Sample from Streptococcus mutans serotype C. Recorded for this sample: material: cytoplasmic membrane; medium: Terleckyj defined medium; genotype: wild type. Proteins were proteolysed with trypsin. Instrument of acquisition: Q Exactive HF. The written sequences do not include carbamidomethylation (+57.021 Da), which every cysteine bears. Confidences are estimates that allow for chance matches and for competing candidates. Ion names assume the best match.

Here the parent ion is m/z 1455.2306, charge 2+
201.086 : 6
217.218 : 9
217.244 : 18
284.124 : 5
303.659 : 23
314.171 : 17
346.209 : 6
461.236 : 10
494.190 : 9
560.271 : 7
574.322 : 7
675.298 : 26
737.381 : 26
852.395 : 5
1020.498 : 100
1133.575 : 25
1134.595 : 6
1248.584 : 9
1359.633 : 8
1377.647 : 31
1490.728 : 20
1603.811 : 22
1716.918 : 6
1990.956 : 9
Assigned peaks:
y3 346.209
y4 461.236
y5 574.322
y6 737.381
y7 852.395
y9 1020.498
y10 1133.575
y12 1377.647
y13 1490.728
y14 1603.811
y15 1716.918
b2 201.086
b3 314.171
y12-H2O 1359.633
b5-H2O 560.271
b6-NH3 675.298
int PAD 284.124
int YTND 494.190
Hits:
  AEIYTNDLGTDILIEDIPADYLDQAK 0.90
Modifications: none
Molecular formula: C129H201N29O47
Explained intensity: 82%
Backbone bonds with an ion: 13 of 25
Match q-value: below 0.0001
Stretches of unproven order: A1-E2, Y4-D11, E15-D16, P18-A19, Q24-K26